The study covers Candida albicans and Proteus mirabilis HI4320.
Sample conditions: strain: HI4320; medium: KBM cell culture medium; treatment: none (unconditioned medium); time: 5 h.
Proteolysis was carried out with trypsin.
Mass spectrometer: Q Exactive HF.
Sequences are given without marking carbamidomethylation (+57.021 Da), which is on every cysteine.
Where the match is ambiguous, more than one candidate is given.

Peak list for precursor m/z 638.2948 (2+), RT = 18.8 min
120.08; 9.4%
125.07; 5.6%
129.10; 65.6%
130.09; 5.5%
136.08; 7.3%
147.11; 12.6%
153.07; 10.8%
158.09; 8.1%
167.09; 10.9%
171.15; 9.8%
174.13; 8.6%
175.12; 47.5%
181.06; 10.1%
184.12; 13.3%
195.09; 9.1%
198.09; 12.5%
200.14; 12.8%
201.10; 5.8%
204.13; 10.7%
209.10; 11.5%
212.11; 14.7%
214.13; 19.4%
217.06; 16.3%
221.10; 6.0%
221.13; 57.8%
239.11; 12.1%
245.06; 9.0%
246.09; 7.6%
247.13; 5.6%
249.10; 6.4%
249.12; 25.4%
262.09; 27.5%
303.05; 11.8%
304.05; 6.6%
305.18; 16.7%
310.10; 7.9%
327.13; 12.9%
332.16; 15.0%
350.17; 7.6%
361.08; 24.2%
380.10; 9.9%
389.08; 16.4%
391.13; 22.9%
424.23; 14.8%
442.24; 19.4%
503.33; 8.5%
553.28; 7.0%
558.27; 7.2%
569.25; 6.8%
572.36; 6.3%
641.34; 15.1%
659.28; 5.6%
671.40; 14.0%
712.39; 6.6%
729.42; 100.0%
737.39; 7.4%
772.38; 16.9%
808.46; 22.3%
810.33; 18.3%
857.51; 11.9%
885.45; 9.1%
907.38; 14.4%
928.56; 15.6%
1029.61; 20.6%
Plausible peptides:
* M[Oxidation]NELMAQHTGK [confident, 99%]
Mods: oxidation on M1 | Elemental formula: C51H86N16O18S2 | Calculated monoisotopic mass: 1274.5747 Da | Mass error: +0.2 ppm | Explained intensity: 28% | Bonds covered: 8 of 10 | Protein match: ATP-dependent Clp protease proteolytic subunit (clpP, B4EU53) | Residues: 163-173 | Species: Proteus mirabilis | Observed mass: 1274.575 Da
Annotation: 129.10 (y1-H2O); 130.09 (y1-NH3); 147.11 (y1); 198.09 (b2-CH4SO); 204.13 (y2); 245.06 (b2-NH3); 262.09 (b2); 305.18 (y3); 327.13 (b3-CH4SO); 391.13 (b3); 424.23 (y4-H2O); 442.24 (y4); 553.28 (y5-NH3); 641.34 (y6); 772.38 (y7); 885.45 (y8)